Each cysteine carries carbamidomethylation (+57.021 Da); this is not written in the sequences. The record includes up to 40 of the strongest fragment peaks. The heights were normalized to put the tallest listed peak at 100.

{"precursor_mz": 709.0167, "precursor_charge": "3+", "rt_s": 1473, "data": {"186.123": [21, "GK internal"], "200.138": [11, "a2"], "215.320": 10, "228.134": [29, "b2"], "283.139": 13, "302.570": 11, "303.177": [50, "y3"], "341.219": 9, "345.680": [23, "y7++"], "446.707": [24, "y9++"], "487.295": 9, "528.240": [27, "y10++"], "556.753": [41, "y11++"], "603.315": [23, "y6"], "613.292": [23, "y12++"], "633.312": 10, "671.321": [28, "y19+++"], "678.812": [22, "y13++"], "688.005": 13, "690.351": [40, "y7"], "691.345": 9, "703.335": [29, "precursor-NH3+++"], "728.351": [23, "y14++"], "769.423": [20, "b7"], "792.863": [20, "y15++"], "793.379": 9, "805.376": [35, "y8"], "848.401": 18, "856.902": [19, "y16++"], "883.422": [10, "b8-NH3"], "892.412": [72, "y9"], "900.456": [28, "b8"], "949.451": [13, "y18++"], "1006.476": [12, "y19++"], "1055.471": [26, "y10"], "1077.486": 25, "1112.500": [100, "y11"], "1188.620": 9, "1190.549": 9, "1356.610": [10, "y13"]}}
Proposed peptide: INGKQEVMIGYSDSGKDAGR (prob. 0.99)
Theoretical neutral mass: 2124.0270 Da
Mass error: +0.6 ppm
Share of listed intensity explained: 84%
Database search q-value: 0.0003

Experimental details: Digestion enzyme: trypsin. The mass spectrometer used for acquisition was Q Exactive HF.